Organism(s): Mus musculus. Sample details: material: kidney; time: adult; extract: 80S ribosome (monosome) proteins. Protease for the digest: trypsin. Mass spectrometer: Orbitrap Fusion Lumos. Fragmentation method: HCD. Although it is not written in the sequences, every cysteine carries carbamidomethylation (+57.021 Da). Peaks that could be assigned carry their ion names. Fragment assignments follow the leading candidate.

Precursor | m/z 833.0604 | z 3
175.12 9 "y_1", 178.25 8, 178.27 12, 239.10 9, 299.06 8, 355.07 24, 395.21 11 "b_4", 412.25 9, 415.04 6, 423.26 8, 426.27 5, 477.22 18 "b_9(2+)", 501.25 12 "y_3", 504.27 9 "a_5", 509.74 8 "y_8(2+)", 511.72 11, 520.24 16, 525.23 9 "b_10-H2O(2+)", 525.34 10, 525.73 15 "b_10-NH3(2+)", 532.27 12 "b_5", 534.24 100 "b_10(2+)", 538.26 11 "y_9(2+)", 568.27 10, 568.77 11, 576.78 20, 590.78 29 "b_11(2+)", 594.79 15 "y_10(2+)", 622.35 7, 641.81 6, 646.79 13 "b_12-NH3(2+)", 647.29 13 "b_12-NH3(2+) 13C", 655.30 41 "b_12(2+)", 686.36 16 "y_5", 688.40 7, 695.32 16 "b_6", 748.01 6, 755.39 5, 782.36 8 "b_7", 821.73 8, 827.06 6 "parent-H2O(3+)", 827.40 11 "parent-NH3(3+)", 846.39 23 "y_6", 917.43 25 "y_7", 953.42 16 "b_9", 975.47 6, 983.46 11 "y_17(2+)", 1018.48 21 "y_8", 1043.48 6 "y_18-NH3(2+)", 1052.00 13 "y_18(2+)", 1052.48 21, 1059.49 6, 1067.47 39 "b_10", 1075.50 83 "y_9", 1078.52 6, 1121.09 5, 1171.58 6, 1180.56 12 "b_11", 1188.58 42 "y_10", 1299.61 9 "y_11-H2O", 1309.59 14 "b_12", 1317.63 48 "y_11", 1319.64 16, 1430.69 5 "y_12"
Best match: TGVHHYSGNNIELGTACGKYYR
Confidence: confident, 99%
Other contenders: none in contention
Formula: C108H161N33O34S | Theoretical neutral mass: 2496.1604 Da | Matched intensity: 73% | Bonds covered: 15 of 21 | Source protein: Large ribosomal subunit protein eL30 (Rpl30, P62889) | Protein's organism: Mus musculus | Observed mass: 2496.159 Da